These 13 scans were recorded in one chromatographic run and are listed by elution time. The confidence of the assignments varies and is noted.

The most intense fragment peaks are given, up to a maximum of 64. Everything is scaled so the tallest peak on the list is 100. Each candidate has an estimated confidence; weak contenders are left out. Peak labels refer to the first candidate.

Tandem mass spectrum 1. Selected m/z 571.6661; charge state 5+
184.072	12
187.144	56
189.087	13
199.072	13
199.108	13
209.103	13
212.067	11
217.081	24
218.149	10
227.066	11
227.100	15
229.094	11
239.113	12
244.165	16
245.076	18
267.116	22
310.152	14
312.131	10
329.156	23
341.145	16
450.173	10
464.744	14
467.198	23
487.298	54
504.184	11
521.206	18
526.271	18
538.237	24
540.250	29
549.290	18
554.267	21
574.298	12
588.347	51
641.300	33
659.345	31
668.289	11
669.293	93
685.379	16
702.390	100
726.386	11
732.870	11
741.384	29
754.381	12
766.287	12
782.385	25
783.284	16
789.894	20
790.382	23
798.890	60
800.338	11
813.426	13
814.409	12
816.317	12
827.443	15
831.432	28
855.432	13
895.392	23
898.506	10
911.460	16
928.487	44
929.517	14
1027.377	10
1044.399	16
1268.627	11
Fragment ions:
244.165	y2
487.298	y4
588.347	y5
702.390	y6
831.432	y7
928.487	y8
464.744	y8^2
1268.627	y11
741.384	y13^2
798.890	y14^2
855.432	y15^2
229.094	b2
467.198	b4
538.237	b5
800.338	b7
1044.399	b9
813.426	y7-18
814.409	y7-17
911.460	y8-17
732.870	y13-17^2
789.894	y14-18^2
790.382	y14-17^2
212.067	b2-17
312.131	b3-18
450.173	b4-17
521.206	b5-17
668.289	b6-17
1027.377	b9-17
189.087	int TS
199.072	int DT-18
209.103	int HA
217.081	int DT
227.066	int DE-18
239.113	int TH
245.076	int DE
310.152	int THA
329.156	int N[+0.9840]GR
341.145	int PNE
Candidate: NNTHAFDEDTLN[+0.9840]GRPNEPENTSRPK
Confidence: 0.90
Not ruled out: none in contention
Chemical formula: C117H180N38O46; Backbone bonds with an ion: 15 of 24; Protein's organism: Leishmania mexicana

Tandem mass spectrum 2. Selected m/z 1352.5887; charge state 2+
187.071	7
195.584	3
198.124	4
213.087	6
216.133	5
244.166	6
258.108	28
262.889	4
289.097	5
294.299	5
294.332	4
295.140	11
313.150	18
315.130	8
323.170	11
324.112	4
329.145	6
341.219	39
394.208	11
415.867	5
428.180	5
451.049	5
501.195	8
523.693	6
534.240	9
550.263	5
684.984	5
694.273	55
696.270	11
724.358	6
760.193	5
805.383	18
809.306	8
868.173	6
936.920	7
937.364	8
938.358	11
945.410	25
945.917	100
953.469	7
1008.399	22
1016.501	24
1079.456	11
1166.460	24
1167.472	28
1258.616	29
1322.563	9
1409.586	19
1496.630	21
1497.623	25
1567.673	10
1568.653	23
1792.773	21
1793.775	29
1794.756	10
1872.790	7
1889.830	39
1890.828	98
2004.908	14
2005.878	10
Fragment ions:
534.240	y5
694.273	y6
809.306	y7
937.364	y9
1008.399	y10
1079.456	y11
1166.460	y12
1322.563	y14
1409.586	y15
1496.630	y16
1567.673	y17
1792.773	y19
1889.830	y20
945.410	y20^2
187.071	b2
258.108	b3
329.145	b4
501.195	b6
1872.790	y20-17
936.920	y20-17^2
289.097	int C[+57.0215]GA
295.140	int PTN-18
313.150	int PTN
315.130	int AAGD
323.170	int PPQ
394.208	int PPQA
428.180	int DPTN
945.917	y20^2 isotope
1167.472	y12 isotope
1497.623	y16 isotope
1793.775	y19 isotope
1890.828	y20 isotope
Candidate: DAAAGDPTNPPQASSGVSAAGADC[+57.0215]GAAC[+57.0215]R at M+2
Confidence: 0.98
Not ruled out: none in contention
Chemical formula: C105H168N36O44S2; Backbone bonds with an ion: 17 of 28; Protein's organism: Leishmania mexicana

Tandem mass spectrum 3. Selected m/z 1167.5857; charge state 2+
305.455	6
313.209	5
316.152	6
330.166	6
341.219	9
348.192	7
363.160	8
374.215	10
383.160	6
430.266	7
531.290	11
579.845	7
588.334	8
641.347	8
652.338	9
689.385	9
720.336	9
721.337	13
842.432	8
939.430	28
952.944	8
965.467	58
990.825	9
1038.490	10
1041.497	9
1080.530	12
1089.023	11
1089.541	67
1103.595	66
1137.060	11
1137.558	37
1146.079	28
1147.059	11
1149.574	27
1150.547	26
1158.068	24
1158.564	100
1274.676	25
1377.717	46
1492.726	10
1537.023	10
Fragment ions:
374.215	y3
1377.717	y12
1492.726	y13
1089.023	y19^2
313.209	b2
641.347	b5
1080.530	y19-17^2
939.430	b8-17
1038.490	b9-17
1158.068	p-18^2
1158.564	p-17^2
348.192	int LYA
Candidate: RRQEAAEDVLYAQQATEAQR at M+1
Confidence: 0.90
Not ruled out: none in contention
Chemical formula: C96H157N33O35; Backbone bonds with an ion: 6 of 19; Protein's organism: Leishmania mexicana

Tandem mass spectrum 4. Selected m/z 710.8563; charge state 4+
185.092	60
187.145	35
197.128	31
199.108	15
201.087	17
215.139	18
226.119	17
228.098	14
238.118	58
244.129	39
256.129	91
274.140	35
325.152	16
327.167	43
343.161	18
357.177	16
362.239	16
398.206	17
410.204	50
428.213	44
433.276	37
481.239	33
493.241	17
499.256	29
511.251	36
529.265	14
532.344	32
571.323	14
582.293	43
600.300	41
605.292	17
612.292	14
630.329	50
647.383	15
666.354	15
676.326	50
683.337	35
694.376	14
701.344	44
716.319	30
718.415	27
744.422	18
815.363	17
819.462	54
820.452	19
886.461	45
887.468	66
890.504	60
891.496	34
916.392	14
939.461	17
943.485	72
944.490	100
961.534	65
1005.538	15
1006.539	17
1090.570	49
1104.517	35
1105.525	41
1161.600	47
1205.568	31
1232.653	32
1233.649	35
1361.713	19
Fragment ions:
362.239	y3
433.276	y4
532.344	y5
647.383	y6
718.415	y7
819.462	y8
890.504	y9
961.534	y10
1090.570	y11
1161.600	y12
1232.653	y13
244.129	b3
944.490	y10-17
226.119	b3-18
327.167	b4-18
428.213	b5-18
499.256	b6-18
600.300	b7-18
701.344	b8-18
238.118	int APS-18
256.129	int APS
274.140	int ATT
343.161	int PSAS
357.177	int TAPS
1233.649	y13 isotope
Candidate: TAATTATTATAPSASSSGAAAEAATADVASKK at M+2
Confidence: 0.90
Not ruled out: none in contention
Chemical formula: C115H196N34O49; Backbone bonds with an ion: 12 of 31; Protein's organism: Leishmania mexicana

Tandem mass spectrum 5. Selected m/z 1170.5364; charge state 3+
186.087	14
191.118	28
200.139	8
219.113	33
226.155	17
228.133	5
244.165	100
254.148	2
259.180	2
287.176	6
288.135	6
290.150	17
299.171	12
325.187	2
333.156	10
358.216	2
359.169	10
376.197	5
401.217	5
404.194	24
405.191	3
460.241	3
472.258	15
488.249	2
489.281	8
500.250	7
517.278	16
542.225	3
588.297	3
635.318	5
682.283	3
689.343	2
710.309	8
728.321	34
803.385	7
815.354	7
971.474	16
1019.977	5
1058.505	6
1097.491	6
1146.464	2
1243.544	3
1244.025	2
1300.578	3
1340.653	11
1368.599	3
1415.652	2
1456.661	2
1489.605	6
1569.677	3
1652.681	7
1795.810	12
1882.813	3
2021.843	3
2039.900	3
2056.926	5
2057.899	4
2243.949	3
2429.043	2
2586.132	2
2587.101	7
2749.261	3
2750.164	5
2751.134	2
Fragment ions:
244.165	y2
460.241	y4
588.297	y5
689.343	y6
803.385	y8
971.474	y10
1058.505	y11
1340.653	y14
1019.977	y20^2
2429.043	y24
1243.544	y25^2
1300.578	y26^2
1097.491	y33^3
219.113	b2
290.150	b3
404.194	b4
517.278	b5
226.155	y2-18
1795.810	y18-17
500.250	b5-17
191.118	a2
376.197	a4
489.281	a5
186.087	int AN
200.139	int NI-28
228.133	int NI
299.171	int ANI
333.156	int FAN
359.169	int SRD
Candidate: AFANIYGTANGESSSPENSRDPNASPAGGTQTDPK at M+1
Confidence: 0.90
Not ruled out: none in contention
Chemical formula: C145H222N44O58; Backbone bonds with an ion: 16 of 34; Protein's organism: Leishmania mexicana

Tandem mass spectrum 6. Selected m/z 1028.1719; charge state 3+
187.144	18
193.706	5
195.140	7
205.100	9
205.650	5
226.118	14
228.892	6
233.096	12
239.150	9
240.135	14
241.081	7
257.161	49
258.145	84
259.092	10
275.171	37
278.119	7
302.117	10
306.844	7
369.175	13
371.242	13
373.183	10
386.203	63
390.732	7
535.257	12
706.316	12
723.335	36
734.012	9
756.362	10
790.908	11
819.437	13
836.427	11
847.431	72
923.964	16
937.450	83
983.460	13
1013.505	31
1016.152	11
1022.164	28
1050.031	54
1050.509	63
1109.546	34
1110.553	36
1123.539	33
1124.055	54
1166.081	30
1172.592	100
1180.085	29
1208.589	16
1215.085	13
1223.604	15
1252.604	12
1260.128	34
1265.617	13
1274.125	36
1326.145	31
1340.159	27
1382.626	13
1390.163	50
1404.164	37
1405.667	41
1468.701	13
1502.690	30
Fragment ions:
275.171	y2
535.257	y4
723.335	y6
836.427	y7
1208.589	y10
371.242	b3
847.431	b9
1172.592	b12
1502.690	b15
937.450	b18^2
1123.539	b21^2
1180.085	b22^2
1223.604	b23^2
1274.125	b24^2
1404.164	b26^2
257.161	y2-18
258.145	y2-17
386.203	y3-18
706.316	y6-17
1405.667	y12-18
1109.546	y19-17^2
1215.085	b23-17^2
1265.617	b24-17^2
187.144	a2
819.437	a9
1022.164	p-17^3
205.100	int TM-28
226.118	int PQ
233.096	int TM
373.183	int DRT
Candidate: TLRGSSSGTPLDTNDRTNPQFLSTMEQK at M+1
Confidence: 0.90
Not ruled out: none in contention
Chemical formula: C127H209N39O48S; Backbone bonds with an ion: 10 of 27; Protein's organism: Leishmania mexicana

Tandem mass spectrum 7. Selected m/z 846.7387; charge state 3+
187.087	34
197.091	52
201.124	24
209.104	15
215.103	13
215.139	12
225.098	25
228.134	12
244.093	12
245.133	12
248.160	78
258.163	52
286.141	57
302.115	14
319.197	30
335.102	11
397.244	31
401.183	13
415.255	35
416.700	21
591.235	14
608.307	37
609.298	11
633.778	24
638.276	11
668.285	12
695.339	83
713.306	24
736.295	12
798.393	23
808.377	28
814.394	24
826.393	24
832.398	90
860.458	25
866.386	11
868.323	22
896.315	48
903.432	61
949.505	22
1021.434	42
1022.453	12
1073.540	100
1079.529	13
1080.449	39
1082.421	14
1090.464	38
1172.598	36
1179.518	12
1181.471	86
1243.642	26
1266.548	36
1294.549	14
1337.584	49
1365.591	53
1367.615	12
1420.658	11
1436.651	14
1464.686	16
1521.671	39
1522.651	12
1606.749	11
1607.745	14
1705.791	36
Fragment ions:
248.160	y2
608.307	y5
695.339	y6
832.398	y7
416.700	y7^2
903.432	y8
1073.540	y10
1172.598	y11
1243.642	y12
401.183	b3
1021.434	b8
1181.471	b9
591.235	b9^2
1294.549	b10
1365.591	b11
1521.671	b13
1705.791	b15
814.394	y7-18
1080.449	b19-17^2
258.163	a2
1266.548	a10
1337.584	a11
201.124	int SI
209.104	int AH
215.139	int IT
225.098	int HS
228.134	int AVG
302.115	int WD
335.102	int SC[+57.0215]S
Candidate: VWDYDRGEC[+57.0215]IAVGLAHSC[+57.0215]SITK at M+1
Confidence: 0.98
Not ruled out: none in contention
Chemical formula: C109H169N31O35S2; Backbone bonds with an ion: 12 of 21; Protein's organism: Leishmania mexicana

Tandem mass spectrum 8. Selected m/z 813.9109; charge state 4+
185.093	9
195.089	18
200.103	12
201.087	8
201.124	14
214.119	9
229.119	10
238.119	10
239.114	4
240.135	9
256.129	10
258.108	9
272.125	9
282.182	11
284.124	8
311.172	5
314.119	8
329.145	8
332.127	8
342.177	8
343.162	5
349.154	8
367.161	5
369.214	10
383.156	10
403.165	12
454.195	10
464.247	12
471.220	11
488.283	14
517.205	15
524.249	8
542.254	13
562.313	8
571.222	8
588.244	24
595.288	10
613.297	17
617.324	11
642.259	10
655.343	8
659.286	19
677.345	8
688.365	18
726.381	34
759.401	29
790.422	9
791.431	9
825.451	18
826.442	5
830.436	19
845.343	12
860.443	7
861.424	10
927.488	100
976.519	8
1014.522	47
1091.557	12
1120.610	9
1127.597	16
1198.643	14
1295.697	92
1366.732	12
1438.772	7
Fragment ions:
488.283	y4
617.324	y5
688.365	y6
759.401	y7
830.436	y8
927.488	y9
464.247	y9^2
1014.522	y10
1127.597	y11
1198.643	y12
1295.697	y13
1366.732	y14
214.119	b3
342.177	b4
471.220	b5
542.254	b6
613.297	b7
726.381	b8
825.451	b9
454.195	b5-17
524.249	b6-18
595.288	b7-18
185.093	int PS
200.103	int AQ
201.087	int EA
201.124	int LS
229.119	int VE
238.119	int APS-18
240.135	int AAP
256.129	int APS
258.108	int QE
272.125	int EAA
282.182	int PAL
311.172	int AAPA
314.119	int PSM[+15.9949]-18
329.145	int AQE
332.127	int PSM[+15.9949]
343.162	int AAAE
369.214	int PALS
403.165	int APSM[+15.9949]
517.205	int PSM[+15.9949]AN
588.244	int PSM[+15.9949]ANA
Candidate: AAAQEAALVEATTAPSM[+15.9949]ANAAPALSPAAAELAER at M+1
Confidence: 0.90
Not ruled out: AAAQEAALVEATTAPSM[+15.9949]AN[+0.9840]AAPALSPAAAELAER, 0.10
Either deamidation, or the instrument picked a heavier isotope.
Chemical formula: C137H227N39O50S; Backbone bonds with an ion: 18 of 33; Protein's organism: Leishmania mexicana

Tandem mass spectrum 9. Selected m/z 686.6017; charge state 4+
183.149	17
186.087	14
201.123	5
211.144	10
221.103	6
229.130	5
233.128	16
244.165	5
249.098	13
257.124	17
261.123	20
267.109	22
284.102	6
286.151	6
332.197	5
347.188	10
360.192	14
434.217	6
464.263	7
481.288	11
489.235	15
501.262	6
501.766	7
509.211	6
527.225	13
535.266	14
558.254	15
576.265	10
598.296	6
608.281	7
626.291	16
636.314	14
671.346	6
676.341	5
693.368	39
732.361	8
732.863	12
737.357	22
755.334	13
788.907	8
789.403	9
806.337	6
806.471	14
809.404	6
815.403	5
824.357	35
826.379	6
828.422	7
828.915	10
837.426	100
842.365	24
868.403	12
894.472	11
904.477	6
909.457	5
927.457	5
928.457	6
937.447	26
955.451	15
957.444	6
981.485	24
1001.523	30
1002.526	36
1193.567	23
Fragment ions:
434.217	y3
535.266	y4
636.314	y5
737.357	y6
868.403	y7
981.485	y8
1193.567	y10
732.361	y12^2
788.907	y13^2
837.426	y14^2
267.109	b2
527.225	b4
626.291	b5
755.334	b6
842.365	b7
955.451	b8
286.151	y2-17
828.422	y14-18^2
828.915	y14-17^2
249.098	b2-18
509.211	b4-18
608.281	b5-18
824.357	b7-18
937.447	b8-18
598.296	a5
927.457	a8
183.149	int LP-28
201.123	int SL
211.144	int LP
233.128	int PY-28
261.123	int PY
360.192	int PYV
481.288	int PLNR
489.235	int PYVE
576.265	int PYVES
693.368	int PLNRPD
732.863	y12^2 isotope
789.403	y13^2 isotope
928.457	a8 isotope
Candidate: EHPYVESLLPLNRPDIMTTTMQR at M+2
Confidence: 0.99
Not ruled out: none in contention
Chemical formula: C119H193N33O37S2; Backbone bonds with an ion: 16 of 22; Protein's organism: Leishmania mexicana

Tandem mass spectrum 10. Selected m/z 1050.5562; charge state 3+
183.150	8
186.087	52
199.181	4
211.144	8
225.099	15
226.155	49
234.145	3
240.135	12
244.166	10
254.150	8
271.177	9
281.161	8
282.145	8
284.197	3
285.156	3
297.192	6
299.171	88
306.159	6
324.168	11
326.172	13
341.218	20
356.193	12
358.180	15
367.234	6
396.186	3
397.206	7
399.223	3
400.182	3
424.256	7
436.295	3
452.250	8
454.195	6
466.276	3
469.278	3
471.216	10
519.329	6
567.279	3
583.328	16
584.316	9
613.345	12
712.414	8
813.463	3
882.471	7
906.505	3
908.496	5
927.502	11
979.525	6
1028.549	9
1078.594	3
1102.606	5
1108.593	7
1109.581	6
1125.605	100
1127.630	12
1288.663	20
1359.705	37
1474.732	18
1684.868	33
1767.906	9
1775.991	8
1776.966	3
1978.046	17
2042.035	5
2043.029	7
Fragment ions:
466.276	y3
613.345	y4
712.414	y5
813.463	y6
927.502	y7
1028.549	y8
1125.605	y9
1288.663	y10
1359.705	y11
1474.732	y12
1684.868	y14
2042.035	y17
186.087	b2
299.171	b3
469.278	b5
882.471	b9
979.525	b10
1767.906	y15-64
1978.046	y17-64
281.161	b3-18
282.145	b3-17
452.250	b5-17
271.177	a3
183.150	int PI-28
211.144	int PI
226.155	int PK
284.197	int ILG
297.192	int APK
326.172	int PLD
358.180	int PIM[+15.9949]
397.206	int PLDA
399.223	int LGID
400.182	int GIDN
583.328	int PKPIM[+15.9949]
2043.029	y17 isotope
Candidate: NAILGIDNAPKPIM[+15.9949]PLDAYPTNTVFYKR at M+1
Confidence: 0.98
Not ruled out: none in contention
Chemical formula: C144H226N36O41S; Backbone bonds with an ion: 17 of 27; Protein's organism: Leishmania mexicana

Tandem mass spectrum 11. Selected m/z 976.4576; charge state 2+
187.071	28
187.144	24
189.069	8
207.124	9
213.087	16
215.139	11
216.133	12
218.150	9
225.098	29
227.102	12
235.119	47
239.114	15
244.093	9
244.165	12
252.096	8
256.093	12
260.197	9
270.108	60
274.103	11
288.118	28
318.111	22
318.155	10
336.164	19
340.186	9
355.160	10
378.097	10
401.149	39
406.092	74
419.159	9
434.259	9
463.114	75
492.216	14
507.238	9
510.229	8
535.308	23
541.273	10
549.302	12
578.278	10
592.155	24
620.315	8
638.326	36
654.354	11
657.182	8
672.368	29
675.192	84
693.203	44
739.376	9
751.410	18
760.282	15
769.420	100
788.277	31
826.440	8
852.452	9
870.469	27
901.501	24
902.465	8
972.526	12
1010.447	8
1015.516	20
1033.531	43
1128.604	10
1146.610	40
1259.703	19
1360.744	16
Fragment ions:
260.197	y2
434.259	y4
535.308	y5
672.368	y6
769.420	y7
870.469	y8
1033.531	y9
1146.610	y10
1259.703	y11
1360.744	y12
406.092	b3
463.114	b4
592.155	b5
693.203	b6
654.354	y6-18
751.410	y7-18
852.452	y8-18
1015.516	y9-18
1128.604	y10-18
675.192	b6-18
788.277	b7-18
378.097	a3
187.071	int GE
187.144	int TL-28
189.069	int MG
207.124	int PH-28
215.139	int TL
216.133	int SK
235.119	int PH
239.114	int HT
270.108	int GET-18
288.118	int GET
318.111	int MGE
318.155	int TPH-18
336.164	int TPH
419.159	int MGET
510.229	int PHTSS
638.326	int PHTSSK
Candidate: C[+39.9949]MMGETLLYTPHTSSKL
Confidence: 0.70
Not ruled out: none in contention

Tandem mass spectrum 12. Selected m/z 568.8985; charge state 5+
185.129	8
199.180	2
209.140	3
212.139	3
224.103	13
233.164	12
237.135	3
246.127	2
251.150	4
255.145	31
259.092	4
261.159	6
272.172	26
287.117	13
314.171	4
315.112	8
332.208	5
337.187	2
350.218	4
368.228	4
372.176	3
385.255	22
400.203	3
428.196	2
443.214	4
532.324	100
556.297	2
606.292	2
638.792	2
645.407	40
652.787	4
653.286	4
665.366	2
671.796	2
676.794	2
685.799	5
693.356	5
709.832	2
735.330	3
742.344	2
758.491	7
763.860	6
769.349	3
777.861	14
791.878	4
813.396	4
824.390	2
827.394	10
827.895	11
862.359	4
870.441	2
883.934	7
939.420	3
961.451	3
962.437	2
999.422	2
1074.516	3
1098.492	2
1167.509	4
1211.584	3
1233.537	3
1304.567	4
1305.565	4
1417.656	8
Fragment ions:
272.172	y2
385.255	y3
532.324	y4
645.407	y5
758.491	y6
185.129	b2
314.171	b3
443.214	b4
556.297	b5
693.356	b6
824.390	b7
939.420	b8
1167.509	b10
1304.567	b11
652.787	b11^2
1417.656	b12
777.861	b13^2
827.394	b14^2
883.934	b15^2
255.145	y2-17
368.228	y3-17
769.349	b13-17^2
665.366	a6
209.140	int HV-28
233.164	int LF-28
237.135	int HV
251.150	int LH
259.092	int EE
261.159	int LF
315.112	int PGC[+57.0215]
350.218	int LHV
372.176	int LEE
428.196	int LPGC[+57.0215]
653.286	b11^2 isotope
827.895	b14^2 isotope
1305.565	b11 isotope
Candidate: ALEELHMDNNHLHVLPGC[+57.0215]LLFLPR at M+2
Confidence: 0.99
Not ruled out: none in contention
Chemical formula: C127H200N36O34S2; Backbone bonds with an ion: 18 of 23; Protein's organism: Leishmania mexicana

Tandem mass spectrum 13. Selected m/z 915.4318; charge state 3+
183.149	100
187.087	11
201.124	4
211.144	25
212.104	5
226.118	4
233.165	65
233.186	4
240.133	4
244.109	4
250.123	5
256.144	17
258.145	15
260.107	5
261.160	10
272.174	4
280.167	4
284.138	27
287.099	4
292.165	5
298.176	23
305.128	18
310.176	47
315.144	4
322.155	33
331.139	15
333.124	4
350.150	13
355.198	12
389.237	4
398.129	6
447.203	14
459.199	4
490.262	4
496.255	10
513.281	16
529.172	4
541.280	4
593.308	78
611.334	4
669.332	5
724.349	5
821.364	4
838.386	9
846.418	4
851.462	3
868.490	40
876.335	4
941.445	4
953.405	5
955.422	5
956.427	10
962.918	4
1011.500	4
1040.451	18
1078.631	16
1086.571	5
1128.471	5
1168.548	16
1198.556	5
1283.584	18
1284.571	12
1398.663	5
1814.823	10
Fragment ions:
310.176	y2
496.255	y3
593.308	y4
724.349	y5
838.386	y6
1040.451	y8
1168.548	y9
261.160	b2
292.165	y2-18
962.918	y16-17^2
1198.556	b11-17
233.165	a2
240.133	int ISG-18
258.145	int ISG
280.167	int PIS-18
287.099	int GDN
298.176	int PIS
331.139	int SGW
355.198	int PISG
447.203	int PWY
459.199	int SGWQ
541.280	int PISGW
669.332	int PISGWQ
Candidate: FIPISGWQGDNMIDKSDNMPWYK at M+2
Confidence: 0.90
Not ruled out: FIPISGWQGDN[+0.9840]MIDKSDNMPWYK at M+1, 0.05
Either deamidation, or the instrument picked a heavier isotope.
Chemical formula: C125H180N30O36S2; Backbone bonds with an ion: 8 of 22

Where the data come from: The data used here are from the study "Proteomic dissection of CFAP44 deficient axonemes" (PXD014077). Species sampled: Leishmania mexicana MHOM/GT/2001/U1103. The study asks how loss of the axonemal protein CFAP44 changes the protein composition of the Leishmania mexicana flagellar axoneme. Flagellar skeletons were purified from CFAP44 knockout promastigotes and the parental Cas9 T7 line and compared by label-free quantitative proteomics. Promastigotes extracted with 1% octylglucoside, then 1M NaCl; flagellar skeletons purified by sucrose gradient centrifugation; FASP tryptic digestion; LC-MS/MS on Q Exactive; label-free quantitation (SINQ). enzyme=trypsin. Run on Q Exactive, fragmented with HCD.